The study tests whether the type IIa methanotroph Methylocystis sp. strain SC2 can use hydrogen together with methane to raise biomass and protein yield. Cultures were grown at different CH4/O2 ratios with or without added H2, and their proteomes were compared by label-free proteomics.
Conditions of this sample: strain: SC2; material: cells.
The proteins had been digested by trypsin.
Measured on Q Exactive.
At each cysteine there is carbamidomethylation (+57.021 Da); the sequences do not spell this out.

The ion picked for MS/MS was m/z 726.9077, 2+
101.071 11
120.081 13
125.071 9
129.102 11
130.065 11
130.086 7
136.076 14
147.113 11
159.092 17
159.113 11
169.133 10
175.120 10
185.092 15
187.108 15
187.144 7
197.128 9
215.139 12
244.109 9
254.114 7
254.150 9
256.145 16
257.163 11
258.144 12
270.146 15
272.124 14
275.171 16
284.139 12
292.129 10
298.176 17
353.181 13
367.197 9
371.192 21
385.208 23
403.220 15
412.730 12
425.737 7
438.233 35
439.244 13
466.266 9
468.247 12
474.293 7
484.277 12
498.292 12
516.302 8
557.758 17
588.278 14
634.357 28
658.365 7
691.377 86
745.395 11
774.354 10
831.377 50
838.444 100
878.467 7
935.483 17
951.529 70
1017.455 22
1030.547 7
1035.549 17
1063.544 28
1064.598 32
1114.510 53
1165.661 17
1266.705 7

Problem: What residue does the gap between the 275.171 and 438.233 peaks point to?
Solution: They sit 163.062 apart, and that matches tyrosine (Y) (residue mass 163.063).

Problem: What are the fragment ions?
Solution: y1 +K = 147.113; y2 +Q = 275.171; y3 +Y = 438.233; y5 +PV = 634.357; y6 +G = 691.377; y7 +F = 838.444; y8 +L = 951.529; y10 +TL = 1165.661; y11 +T = 1266.705; b2 +VS = 187.108; y1-H2O = 129.102; y1-NH3 = 130.086; y2-H2O = 257.163; y2-NH3 = 258.144; b3-H2O = 270.146; b4-H2O = 371.192; b5-H2O = 484.277; a2 = 159.113; internal PV-CO = 169.133; internal TL-CO = 187.144; internal PV = 197.128; internal TL = 215.139; internal GPV = 254.150; internal YQ = 292.129; internal STTL = 403.220; immonium Q = 101.071; immonium F = 120.081; immonium Y = 136.076

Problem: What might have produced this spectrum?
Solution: VSTTLLFGPVYQK [99%]

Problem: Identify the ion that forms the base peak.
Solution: mz=838.444; ion=y7; description=the last 7 residues (FGPVYQK), charge 1+

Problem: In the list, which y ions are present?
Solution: y1, y2, y3, y5, y6, y7, y8, y10 and y11.

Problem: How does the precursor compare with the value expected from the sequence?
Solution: m/z (calc) = 726.9085; error = -1.1 ppm.